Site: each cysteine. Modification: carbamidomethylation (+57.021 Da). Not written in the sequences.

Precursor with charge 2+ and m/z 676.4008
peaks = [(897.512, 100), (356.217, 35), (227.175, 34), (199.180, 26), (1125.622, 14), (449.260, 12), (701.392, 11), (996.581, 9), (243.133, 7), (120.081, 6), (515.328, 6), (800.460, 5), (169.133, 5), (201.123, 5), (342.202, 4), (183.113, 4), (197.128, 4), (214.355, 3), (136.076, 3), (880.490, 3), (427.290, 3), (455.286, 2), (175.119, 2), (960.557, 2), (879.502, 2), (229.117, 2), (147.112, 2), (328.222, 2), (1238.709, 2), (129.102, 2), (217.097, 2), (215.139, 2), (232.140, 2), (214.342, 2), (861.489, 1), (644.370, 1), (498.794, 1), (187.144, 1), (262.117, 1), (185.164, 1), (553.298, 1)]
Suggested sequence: ILEVPVGEGLLGR
Confidence: very high
Modified residues: none | Molecular formula: C61H106N16O18 | Calculated monoisotopic mass: 1350.7871 Da | Mass error: -0.0 ppm | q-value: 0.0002 | Observed mass: 1350.787 Da
Peaks accounted for:
* 169.133 = internal VP-CO
* 175.119 = y1
* 197.128 = internal VP
* 199.180 = a2
* 201.123 = internal EV-CO
* 215.139 = internal LE-CO
* 227.175 = b2
* 229.117 = internal EV
* 232.140 = y2
* 243.133 = internal LE
* 328.222 = a3
* 342.202 = internal LEV
* 356.217 = b3
* 427.290 = a4
* 449.260 = y9++
* 455.286 = b4
* 498.794 = y10++
* 515.328 = y5
* 553.298 = internal PVGEGL
* 644.370 = y6
* 701.392 = y7
* 800.460 = y8
* 879.502 = y9-H2O
* 880.490 = y9-NH3
* 897.512 = y9
* 996.581 = y10
* 1125.622 = y11
* 1238.709 = y12

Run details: Recorded for this sample: organism: microbial mat metagenome (Epsilon- and Gammaproteobacteria); material: filamentous microbial biofilm; setting: shallow-water marine gas vent, about 3 m depth; extract: total protein, Laemmli buffer and urea, in-gel trypsin digest; method: label-free nanoLC-MS/MS, C18, Q Exactive HF, data-dependent acquisition. Cleavage enzyme: trypsin.